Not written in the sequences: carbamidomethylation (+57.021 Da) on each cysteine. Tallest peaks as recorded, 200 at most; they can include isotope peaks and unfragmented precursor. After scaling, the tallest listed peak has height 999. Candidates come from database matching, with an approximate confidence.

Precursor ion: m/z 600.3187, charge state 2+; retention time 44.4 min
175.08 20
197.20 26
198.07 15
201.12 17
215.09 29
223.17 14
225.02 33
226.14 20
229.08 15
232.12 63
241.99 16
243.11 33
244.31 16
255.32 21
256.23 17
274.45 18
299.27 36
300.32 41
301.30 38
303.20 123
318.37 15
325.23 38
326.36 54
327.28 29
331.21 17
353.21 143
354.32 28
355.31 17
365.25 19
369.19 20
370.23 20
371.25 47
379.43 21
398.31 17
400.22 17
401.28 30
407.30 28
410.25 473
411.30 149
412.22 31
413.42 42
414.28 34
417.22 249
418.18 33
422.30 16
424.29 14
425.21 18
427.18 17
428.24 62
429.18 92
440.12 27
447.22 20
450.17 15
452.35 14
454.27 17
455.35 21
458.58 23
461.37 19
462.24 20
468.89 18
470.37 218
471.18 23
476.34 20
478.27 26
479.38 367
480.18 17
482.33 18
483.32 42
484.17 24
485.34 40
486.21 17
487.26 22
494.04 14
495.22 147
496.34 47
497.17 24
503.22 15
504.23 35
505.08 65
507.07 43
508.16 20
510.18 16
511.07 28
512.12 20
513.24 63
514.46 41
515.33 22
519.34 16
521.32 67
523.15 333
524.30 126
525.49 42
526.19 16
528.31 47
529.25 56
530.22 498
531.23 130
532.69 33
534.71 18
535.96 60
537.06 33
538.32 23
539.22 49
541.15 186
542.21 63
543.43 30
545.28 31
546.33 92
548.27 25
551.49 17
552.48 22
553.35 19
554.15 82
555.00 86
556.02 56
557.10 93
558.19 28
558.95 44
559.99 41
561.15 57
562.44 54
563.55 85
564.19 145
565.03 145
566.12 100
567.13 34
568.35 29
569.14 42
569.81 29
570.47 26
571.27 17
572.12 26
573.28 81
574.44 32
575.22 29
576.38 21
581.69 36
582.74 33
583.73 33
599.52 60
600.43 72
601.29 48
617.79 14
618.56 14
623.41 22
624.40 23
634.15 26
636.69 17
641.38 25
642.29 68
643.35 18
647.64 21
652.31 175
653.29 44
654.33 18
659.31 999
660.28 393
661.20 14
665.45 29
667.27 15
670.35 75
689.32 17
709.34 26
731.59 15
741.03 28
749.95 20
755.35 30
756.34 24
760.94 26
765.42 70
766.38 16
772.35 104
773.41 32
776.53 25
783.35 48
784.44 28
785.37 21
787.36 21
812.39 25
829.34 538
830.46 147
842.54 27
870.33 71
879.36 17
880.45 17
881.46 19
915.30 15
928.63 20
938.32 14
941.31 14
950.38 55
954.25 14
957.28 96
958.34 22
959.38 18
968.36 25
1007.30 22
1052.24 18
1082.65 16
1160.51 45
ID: EIQGLELNAGR (99%)
PTMs: none
Monoisotopic mass: 1198.6306 Da
Matched intensity: 54%
Backbone bonds with an ion: 9 of 10
Observed mass: 1198.623 Da
Fragment matches: y1 175.08 | b2-18 225.02 | y2 232.12 | b2 243.11 | y3 303.20 | b3-18 353.21 | b3-18 M+1 354.32 | b3 371.25 | b4-18 410.25 | b4-18 M+1 411.30 | y4 417.22 | y4 M+1 418.18 | b4 428.24 | y9-18^2+ 470.37 | y9^2+ 479.38 | b5-18 523.15 | b5-18 M+1 524.30 | y5 530.22 | y5 M+1 531.23 | b5 541.15 | b5 M+1 542.21 | b6-18 652.31 | y6 659.31 | y6 M+1 660.28 | b6 670.35 | b7-18 765.42 | y7 772.35 | y7 M+1 773.41 | b7 783.35 | b7 M+1 784.44 | y8 829.34 | y8 M+1 830.46 | b9-18 950.38 | y9 957.28 | y9 M+1 958.34 | b9 968.36

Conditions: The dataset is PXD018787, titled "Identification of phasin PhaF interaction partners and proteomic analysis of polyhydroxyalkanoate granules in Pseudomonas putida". The specimen is from Pseudomonas putida KT2440. For digestion, trypsin was used. Fragmentation by CID; spectra measured on LTQ Orbitrap Velos. Fragments were measured at unit resolution, so match them within 0.5 m/z.